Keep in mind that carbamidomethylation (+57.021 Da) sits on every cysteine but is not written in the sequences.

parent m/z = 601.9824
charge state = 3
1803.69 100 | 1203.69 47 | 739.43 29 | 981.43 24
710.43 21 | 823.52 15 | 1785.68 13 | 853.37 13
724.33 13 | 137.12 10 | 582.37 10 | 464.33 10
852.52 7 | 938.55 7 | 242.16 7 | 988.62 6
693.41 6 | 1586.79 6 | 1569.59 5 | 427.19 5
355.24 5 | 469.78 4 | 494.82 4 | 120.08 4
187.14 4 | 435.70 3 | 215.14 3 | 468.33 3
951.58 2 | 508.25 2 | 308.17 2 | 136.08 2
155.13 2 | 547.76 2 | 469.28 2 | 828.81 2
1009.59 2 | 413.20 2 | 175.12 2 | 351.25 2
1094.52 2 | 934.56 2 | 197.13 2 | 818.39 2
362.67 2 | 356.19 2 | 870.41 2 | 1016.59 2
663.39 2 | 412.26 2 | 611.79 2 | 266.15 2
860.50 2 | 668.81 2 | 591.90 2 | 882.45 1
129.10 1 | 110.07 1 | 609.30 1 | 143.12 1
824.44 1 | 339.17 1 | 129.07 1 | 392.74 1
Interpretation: LGHAETDEQLQNIISK(+8) [confident, 99%]
Modified residues: a heavy SILAC label on K16 | Chemical formula: C70[13C]6H126N20[15N]2O28 | Matched intensity: 36% | Bonds covered: 12 of 15 | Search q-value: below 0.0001
Fragment matches:
110.07 → imm(H)
137.12 → y1-H2O
143.12 → a2
155.13 → y1
242.16 → y2
308.17 → b3
355.24 → y3
356.19 → LQN internal
362.67 → b7++
412.26 → y7++
427.19 → b8++
468.33 → y4
469.28 → LQNI internal
508.25 → b5
547.76 → b10++
582.37 → y5
609.30 → b6
611.79 → b11++
668.81 → b12++
693.41 → y6-NH3
710.43 → y6
724.33 → b7
823.52 → y7
853.37 → b8
934.56 → y8-NH3
951.58 → y8
981.43 → b9
1094.52 → b10

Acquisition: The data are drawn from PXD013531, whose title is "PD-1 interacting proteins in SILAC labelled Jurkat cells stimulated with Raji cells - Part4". Species of origin: Homo sapiens. The sample: strain: Jurkat T cells with heavy-labelled Raji B cells; material: PD-1-OST affinity-purified complexes from cell lysate; extract: Strep-Tactin affinity purification. Proteolytic enzyme: trypsin. The spectra were recorded on Orbitrap Fusion Lumos. The peak lists were processed by MaxQuant, which moves fragments of known charge to their 1+ m/z.